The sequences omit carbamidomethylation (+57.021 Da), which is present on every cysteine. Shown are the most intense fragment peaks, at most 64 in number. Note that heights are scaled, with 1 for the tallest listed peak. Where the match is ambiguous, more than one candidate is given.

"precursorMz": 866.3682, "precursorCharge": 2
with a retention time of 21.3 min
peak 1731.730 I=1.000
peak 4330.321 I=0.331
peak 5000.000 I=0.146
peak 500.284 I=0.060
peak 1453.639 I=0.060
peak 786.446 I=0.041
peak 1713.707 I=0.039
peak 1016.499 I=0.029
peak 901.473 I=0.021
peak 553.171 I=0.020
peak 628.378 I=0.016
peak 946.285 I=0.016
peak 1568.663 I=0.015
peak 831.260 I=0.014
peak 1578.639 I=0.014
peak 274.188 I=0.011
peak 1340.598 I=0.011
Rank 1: YDNCYDDGTKPEVR - 99%
Mods: only the fixed ones
Elemental formula: C72H106N20O28S
Calculated monoisotopic mass: 1730.7206 Da
Explained intensity: 71%
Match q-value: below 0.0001
From protein: Alpha-galactosidase (EDS130_LOCUS39305, A0A815PDE3)
Location: 148-161
Stretches of unproven order: N3-C4, G8-T9, P11-E12, V13-R14
Peak annotations:
274.188 → y2
500.284 → y4
553.171 → b4
628.378 → y5
786.446 → y7
831.260 → b6
901.473 → y8
946.285 → b7
1016.499 → y9
1453.639 → y12
1568.663 → y13
1731.730 → precursor

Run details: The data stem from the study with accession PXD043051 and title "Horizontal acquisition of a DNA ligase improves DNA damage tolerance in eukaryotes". Sample from Adineta vaga. The digestion used trypsin. Which instrument? timsTOF Pro.